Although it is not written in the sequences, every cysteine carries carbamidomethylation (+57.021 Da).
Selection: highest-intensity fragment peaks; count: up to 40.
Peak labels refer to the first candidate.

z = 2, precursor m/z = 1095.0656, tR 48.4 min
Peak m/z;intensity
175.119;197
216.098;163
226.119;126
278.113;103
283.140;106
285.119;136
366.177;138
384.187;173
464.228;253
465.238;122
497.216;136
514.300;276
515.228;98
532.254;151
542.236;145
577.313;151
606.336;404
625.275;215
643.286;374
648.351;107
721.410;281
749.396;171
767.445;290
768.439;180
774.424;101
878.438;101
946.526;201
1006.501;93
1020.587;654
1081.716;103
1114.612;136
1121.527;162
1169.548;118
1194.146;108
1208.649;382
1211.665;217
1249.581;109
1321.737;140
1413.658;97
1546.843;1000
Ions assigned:
  175.119 y1
  226.119 internal QP
  283.140 internal PGGA
  366.177 b5-H2O
  384.187 b5
  497.216 b6-H2O
  514.300 y4
  515.228 b6
  542.236 internal PGGAMQ
  625.275 b7-H2O
  643.286 b7
  767.445 y7
  1020.587 y10
  1169.548 b12
  1208.649 y12
  1249.581 b13-NH3
  1321.737 y13
  1546.843 y15
Best candidate: TPGGAMQPQLGMPGVGPVPLER 90%
Chemical formula: C95H157N27O28S2 | Calculated monoisotopic mass: 2188.1133 Da | Explained intensity: 57% | From protein: Cleavage stimulation factor subunit 2 tau variant (CSTF2T, Q9H0L4) | Protein positions: 281-302 | Protein's organism: Homo sapiens | Order not shown by the fragments: T1-A5, P8-Q9, G11-M12, P13-V15, G16-V18, P19-E21

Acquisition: Sample: Homo sapiens. Peptides were fragmented with HCD.